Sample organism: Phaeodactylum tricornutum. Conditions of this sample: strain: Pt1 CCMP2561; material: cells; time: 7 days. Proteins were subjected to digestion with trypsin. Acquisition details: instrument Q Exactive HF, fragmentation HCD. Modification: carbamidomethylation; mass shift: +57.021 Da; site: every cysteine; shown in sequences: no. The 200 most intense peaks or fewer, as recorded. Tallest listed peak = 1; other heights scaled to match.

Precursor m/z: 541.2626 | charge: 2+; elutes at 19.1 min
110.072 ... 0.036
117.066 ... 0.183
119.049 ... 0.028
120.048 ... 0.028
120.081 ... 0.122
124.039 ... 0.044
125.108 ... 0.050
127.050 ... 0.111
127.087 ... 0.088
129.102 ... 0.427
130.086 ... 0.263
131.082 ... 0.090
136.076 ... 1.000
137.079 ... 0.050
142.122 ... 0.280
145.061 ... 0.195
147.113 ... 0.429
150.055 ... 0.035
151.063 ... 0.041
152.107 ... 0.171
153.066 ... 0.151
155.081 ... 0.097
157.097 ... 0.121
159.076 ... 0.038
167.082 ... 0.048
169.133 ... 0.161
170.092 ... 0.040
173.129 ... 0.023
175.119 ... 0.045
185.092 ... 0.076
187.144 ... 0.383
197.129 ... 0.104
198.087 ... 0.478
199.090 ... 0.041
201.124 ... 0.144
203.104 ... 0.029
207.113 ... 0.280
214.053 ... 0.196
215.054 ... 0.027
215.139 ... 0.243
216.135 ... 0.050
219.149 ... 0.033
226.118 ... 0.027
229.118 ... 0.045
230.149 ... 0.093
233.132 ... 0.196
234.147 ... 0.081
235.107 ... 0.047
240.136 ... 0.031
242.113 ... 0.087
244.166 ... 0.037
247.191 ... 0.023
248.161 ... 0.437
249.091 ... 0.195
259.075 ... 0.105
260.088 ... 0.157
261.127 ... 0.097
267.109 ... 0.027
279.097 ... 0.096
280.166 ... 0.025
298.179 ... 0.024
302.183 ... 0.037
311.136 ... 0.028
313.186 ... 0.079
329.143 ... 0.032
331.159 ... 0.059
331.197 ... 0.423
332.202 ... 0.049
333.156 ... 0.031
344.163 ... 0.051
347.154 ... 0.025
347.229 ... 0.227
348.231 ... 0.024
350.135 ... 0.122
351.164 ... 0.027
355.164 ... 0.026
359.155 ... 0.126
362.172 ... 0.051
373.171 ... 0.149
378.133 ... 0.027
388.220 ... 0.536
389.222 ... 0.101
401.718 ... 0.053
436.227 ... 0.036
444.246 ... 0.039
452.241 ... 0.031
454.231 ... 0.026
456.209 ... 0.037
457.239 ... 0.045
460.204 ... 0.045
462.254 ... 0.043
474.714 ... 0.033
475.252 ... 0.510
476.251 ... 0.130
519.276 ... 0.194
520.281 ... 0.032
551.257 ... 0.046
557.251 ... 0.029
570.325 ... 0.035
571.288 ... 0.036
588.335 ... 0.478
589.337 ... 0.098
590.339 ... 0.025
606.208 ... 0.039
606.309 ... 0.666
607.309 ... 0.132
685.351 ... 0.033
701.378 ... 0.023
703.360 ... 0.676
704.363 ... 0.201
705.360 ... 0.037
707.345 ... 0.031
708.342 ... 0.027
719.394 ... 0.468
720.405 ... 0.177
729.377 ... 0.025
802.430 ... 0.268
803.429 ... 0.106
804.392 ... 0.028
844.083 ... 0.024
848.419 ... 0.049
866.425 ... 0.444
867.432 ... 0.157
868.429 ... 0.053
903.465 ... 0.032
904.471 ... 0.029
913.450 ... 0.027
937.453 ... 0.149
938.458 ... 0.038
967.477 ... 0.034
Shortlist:
1. GSAYDLSGPSK (99%)
Modified residues: none; Formula: C46H72N12O18; Precursor mass error: +1.7 ppm; Intensity explained: 56%; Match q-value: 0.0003; Species: Phaeodactylum tricornutum; Residues the ladder does not order: G1-S2
Fragment ions:
m/z 147.11: y1
m/z 234.15: y2
m/z 331.20: y3
m/z 388.22: y4
m/z 475.25: y5
m/z 588.34: y6
m/z 703.36: y7
m/z 866.43: y8
m/z 937.45: y9
m/z 145.06: b2
m/z 129.10: y1-H2O
m/z 130.09: y1-NH3
m/z 216.14: y2-H2O
m/z 313.19: y3-H2O
m/z 457.24: y5-H2O
m/z 570.33: y6-H2O
m/z 685.35: y7-H2O
m/z 848.42: y8-H2O
m/z 127.05: b2-H2O
m/z 198.09: b3-H2O
m/z 117.07: a2
m/z 127.09: int(GP-CO)
m/z 131.08: int(SA-CO)
m/z 155.08: int(GP)
m/z 157.10: int(PS-CO)
m/z 159.08: int(SA)
m/z 167.08: int(PS-H2O)
m/z 173.13: int(LS-CO)
m/z 185.09: int(PS)
m/z 201.12: int(LS)
m/z 207.11: int(AY-CO)
m/z 229.12: int(DL)
m/z 235.11: int(AY)
m/z 242.11: int(SGP)
m/z 279.10: int(YD)
m/z 329.14: int(SGPS)
m/z 350.14: int(AYD)
m/z 373.17: int(DLSG)
m/z 136.08: immonium Y
m/z 137.08: immonium Y isotope
m/z 199.09: b3-H2O isotope
m/z 332.20: y3 isotope
m/z 389.22: y4 isotope
m/z 476.25: y5 isotope
m/z 589.34: y6 isotope
m/z 590.34: y6 2nd isotope
m/z 704.36: y7 isotope
m/z 705.36: y7 2nd isotope
m/z 867.43: y8 isotope
m/z 868.43: y8 2nd isotope
m/z 938.46: y9 isotope
Likely co-fragmented peptide: LTM(ox)ISGDVTK/2 at m/z 540.79, with b2 215.14, y2 248.16, y3 347.23, b3 362.17, y4 462.25, y5 519.28, y6 606.31, y7 719.39, y9 967.48